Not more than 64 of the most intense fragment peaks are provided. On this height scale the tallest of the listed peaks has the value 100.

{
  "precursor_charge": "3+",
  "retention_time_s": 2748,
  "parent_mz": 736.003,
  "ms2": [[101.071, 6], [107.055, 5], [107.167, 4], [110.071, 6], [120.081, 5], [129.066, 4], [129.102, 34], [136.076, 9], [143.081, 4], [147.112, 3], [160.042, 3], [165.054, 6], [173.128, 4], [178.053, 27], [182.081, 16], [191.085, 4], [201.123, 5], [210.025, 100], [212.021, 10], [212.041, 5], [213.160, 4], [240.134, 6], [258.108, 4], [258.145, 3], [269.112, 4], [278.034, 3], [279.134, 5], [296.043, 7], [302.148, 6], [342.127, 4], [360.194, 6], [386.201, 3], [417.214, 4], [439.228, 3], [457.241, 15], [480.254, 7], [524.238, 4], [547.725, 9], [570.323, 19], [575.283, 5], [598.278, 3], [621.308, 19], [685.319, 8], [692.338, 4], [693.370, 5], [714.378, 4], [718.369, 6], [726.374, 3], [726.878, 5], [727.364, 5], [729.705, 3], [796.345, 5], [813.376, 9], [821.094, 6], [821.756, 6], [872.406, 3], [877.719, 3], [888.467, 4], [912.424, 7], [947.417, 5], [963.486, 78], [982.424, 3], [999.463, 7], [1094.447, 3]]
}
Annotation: 101.071 (imm(Q)), 136.076 (imm(Y)), 182.081 (y1), 191.085 (a2), 269.112 (y2), 547.725 (b9 2+), 575.283 (b5), 598.278 (y5), 685.319 (y6), 796.345 (y7-NH3), 813.376 (y7), 947.417 (b8), 999.463 (y9), 1094.447 (b9)
Proposed peptide: SMKEVDEQM[Oxidation]LSVQSKNSSY
Posterior probability: 0.90
PTMs: oxidation on M9 | Monoisotopic mass: 2204.9929 Da | Intensity explained: 16% | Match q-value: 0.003 | Species: Homo sapiens | Measured neutral mass: 2204.987 Da | Cleavage: one end was not made by the enzyme | Stretches of unproven order: S1-V5, D6-Q8, S11-V12, K15-S17

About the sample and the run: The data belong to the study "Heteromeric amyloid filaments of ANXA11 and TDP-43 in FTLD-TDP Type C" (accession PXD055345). Material from Homo sapiens was analysed. Sample details: material: prefrontal cortex, sarkosyl-insoluble filament extract; clinical group: FTLD-TDP type C; extract: sarkosyl-insoluble, chymotrypsin digest; fraction: 2. Peptides were produced with chymotrypsin as the protease. Data were collected with HCD fragmentation on Q Exactive Plus.